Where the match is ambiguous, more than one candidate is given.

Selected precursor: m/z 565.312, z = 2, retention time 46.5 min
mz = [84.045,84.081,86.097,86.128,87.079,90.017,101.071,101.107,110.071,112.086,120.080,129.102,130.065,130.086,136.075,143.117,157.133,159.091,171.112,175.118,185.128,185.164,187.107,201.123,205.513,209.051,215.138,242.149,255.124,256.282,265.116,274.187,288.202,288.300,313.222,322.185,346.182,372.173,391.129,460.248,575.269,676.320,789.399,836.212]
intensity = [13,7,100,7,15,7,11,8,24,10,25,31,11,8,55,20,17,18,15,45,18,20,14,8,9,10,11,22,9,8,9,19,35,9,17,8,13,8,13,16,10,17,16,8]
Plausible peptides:
* LAGVITDGDLR (0.99)
PTMs: none
Molecular formula: C48H84N14O17
Intensity explained: 39%
Bonds covered: 8 of 10
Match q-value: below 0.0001
Protein's organism: Nitrospira moscoviensis
Observed mass: 1128.609 Da
Residues the ladder does not order: L1-A2, G8-D9
Peaks accounted for: 175.118 [y1], 288.202 [y2], 460.248 [y4], 575.269 [y5], 676.320 [y6], 789.399 [y7], 185.128 [b2], 242.149 [b3], 157.133 [a2], 86.097 [Imm-L/I], 112.086 [Imm-R-NH3]

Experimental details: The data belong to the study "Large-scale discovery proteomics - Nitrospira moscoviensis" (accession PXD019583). The sample derives from Nitrospira moscoviensis. Sample details: run type: fraction series; strain: M-1; genome: NZ_CP011801.1; material: cells; medium: NOB mineral salts medium with nitrite; setting: membrane bioreactor, steady state; extract: soluble protein fraction, high pH reversed-phase fractionated; fraction: high pH fraction 8. Peptides were generated by digestion with trypsin. Spectrometer: Q Exactive.